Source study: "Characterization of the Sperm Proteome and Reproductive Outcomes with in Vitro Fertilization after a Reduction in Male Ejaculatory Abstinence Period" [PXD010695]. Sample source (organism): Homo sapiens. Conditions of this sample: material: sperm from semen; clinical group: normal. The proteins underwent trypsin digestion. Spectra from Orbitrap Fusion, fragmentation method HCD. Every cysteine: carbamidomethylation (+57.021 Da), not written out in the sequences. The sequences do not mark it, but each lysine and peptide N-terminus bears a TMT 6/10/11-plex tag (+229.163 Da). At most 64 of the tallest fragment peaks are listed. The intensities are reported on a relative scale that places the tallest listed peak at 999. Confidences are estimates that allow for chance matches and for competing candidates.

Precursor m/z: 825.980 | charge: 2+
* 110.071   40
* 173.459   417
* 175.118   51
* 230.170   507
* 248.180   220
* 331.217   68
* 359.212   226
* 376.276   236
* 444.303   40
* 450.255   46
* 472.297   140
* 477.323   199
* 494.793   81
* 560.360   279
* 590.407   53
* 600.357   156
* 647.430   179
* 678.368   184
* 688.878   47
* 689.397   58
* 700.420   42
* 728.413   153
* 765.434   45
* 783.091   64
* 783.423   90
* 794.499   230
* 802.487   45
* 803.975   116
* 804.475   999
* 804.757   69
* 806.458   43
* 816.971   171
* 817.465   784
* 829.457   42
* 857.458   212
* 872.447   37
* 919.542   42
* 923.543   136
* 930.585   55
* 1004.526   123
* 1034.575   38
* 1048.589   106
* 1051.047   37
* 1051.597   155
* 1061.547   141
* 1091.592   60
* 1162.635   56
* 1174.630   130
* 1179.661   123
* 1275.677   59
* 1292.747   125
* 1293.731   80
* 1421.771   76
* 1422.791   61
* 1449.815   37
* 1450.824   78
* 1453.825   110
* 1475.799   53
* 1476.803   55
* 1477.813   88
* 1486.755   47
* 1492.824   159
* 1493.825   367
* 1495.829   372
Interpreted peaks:
230.170	tag ion
331.217	a1
359.212	b1
376.276	y1
444.303	a2
472.297	b2
477.323	y2
590.407	y3
600.357	b3
647.430	y4
700.420	a4
728.413	b4
794.499	y5
816.971	parent-H2O++
817.465	parent-NH3++
829.457	a5
857.458	b5
923.543	y6
1004.526	b6
1034.575	y7-NH3
1051.597	y7
1061.547	b7
1162.635	y8-NH3
1174.630	b8
1179.661	y8
1275.677	b9
1292.747	y9
Match: ELQQEFGITK
Probability: 0.99
Mods: only the fixed ones; Molecular formula: C69[13C]8H125N15[15N]2O22; Intensity explained: 48%; Species: Homo sapiens